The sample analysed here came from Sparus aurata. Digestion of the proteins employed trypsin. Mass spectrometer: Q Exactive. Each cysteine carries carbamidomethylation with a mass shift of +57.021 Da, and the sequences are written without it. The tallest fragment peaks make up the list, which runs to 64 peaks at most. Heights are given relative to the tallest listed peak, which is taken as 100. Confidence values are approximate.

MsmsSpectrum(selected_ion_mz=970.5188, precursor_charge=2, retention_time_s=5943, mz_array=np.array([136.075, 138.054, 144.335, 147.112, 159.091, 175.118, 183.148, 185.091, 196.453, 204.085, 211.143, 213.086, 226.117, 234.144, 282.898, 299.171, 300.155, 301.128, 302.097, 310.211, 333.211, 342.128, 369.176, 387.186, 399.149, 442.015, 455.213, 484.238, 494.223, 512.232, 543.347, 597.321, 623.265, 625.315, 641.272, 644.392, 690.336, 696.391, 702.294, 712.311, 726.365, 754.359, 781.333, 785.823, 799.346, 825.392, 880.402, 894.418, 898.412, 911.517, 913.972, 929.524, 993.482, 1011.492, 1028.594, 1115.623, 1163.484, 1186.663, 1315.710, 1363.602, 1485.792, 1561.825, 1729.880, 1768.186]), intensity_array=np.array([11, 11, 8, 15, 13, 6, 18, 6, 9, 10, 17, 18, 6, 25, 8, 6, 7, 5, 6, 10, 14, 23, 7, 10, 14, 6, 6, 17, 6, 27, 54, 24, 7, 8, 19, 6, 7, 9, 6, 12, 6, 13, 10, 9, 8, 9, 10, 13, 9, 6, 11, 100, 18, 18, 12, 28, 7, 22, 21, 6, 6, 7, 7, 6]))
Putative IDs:
1. IPDEGLEASVPSTTPLVSK (0.99)
Elemental formula: C85H142N20O31; Error: +4.2 ppm; Bonds covered: 14 of 18; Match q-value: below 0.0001
Marked peaks:
m/z 147.112: y1
m/z 234.144: y2
m/z 333.211: y3
m/z 543.347: y5
m/z 644.392: y6
m/z 929.524: y9
m/z 1028.594: y10
m/z 1115.623: y11
m/z 1186.663: y12
m/z 1315.710: y13
m/z 1729.880: y17
m/z 913.972: y18(2+)
m/z 211.143: b2
m/z 455.213: b4
m/z 512.232: b5
m/z 625.315: b6
m/z 754.359: b7
m/z 825.392: b8
m/z 1011.492: b10
m/z 911.517: y9-H2O
m/z 494.223: b5-H2O
m/z 894.418: b9-H2O
m/z 993.482: b10-H2O
m/z 183.148: a2
m/z 484.238: a5
m/z 597.321: a6
m/z 726.365: a7
m/z 185.091: internal PS
m/z 213.086: internal PD
m/z 300.155: internal EGL
m/z 302.097: internal DEG
m/z 310.211: internal PLV
m/z 342.128: internal PDE
m/z 387.186: internal EASV
m/z 399.149: internal PDEG
m/z 641.272: internal PDEGLE